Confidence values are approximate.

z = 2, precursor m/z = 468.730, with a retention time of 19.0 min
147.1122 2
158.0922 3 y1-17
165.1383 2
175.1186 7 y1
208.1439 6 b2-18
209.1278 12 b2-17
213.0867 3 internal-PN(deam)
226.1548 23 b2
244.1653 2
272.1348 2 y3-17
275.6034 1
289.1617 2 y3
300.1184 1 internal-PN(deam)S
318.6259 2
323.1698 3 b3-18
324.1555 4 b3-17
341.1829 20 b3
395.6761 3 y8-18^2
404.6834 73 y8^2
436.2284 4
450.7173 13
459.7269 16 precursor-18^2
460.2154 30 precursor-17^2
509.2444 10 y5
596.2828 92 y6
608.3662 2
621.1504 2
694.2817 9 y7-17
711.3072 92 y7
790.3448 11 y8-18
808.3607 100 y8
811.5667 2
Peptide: KPN(deam)SGYGGR
Confidence in the match: high, 99%
PTMs: deamidation on N3
Elemental formula: C39H61N13O14
Calculated monoisotopic mass: 935.4461 Da
Order not fixed by the main ion series: G5-Y6

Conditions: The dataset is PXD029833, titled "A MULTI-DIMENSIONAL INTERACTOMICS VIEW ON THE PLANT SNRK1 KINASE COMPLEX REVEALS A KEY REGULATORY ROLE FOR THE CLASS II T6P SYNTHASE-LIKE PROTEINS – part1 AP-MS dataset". Sampled organism(s): Arabidopsis thaliana. Digest: trypsin.